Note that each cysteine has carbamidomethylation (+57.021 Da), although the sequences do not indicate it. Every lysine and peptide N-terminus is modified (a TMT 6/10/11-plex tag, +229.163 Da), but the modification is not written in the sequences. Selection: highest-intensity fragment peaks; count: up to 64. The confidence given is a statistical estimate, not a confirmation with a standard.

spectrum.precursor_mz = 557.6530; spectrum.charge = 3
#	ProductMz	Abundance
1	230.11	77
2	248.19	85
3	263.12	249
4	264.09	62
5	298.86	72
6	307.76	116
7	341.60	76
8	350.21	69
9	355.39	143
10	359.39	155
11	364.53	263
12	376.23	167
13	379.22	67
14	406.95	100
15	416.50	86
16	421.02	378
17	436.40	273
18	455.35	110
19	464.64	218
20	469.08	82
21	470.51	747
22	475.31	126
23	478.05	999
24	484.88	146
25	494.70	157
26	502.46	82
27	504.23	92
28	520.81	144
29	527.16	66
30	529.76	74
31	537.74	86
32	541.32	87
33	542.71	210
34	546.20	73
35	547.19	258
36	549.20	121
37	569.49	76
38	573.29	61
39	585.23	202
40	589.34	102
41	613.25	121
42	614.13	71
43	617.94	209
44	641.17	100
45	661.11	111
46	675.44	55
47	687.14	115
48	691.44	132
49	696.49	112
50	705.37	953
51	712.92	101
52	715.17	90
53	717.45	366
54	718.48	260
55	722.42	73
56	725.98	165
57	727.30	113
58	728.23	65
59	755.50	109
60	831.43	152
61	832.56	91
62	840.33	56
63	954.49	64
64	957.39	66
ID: CHSIINPKPF (99%)
Precursor error: -0.5 ppm; Matched intensity: 47%; Bond coverage: 6 of 9; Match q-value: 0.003; Protein: Mucin-5B (MUC5B, Q9HC84); Residues: 635-644; Protein's organism: Homo sapiens; Measured neutral mass: 1669.937 Da; Termini: one end was not made by the enzyme
Peak assignments: 263.12 [y2], 307.76 [b3(2+)], 359.39 [y4(2+)], 364.53 [b4(2+)], 416.50 [y5(2+)], 421.02 [b5(2+)], 470.51 [b8(3+)], 478.05 [b6(2+)], 527.16 [b2], 705.37 [b8(2+)], 717.45 [y4], 727.30 [b4], 728.23 [b4 13C], 831.43 [y5], 832.56 [y5 13C], 840.33 [b5], 954.49 [b6]

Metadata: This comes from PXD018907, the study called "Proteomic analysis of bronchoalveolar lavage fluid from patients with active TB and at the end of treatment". The analysed material came from Homo sapiens. BALF supernatant filtered, concentrated, albumin/IgG depleted, acetone precipitated, FASP trypsin digestion, TMT 10-plex labelling, pooled, C18 StageTip high-pH fractionation (10 fractions); nanoLC C18, Orbitrap Fusion Lumos, positive DDA SPS-MS3. Digestion of the proteins employed trypsin. Mass spectrometer Orbitrap Fusion Lumos, fragmentation CID. MS2 resolution: low (0.5 m/z tolerance).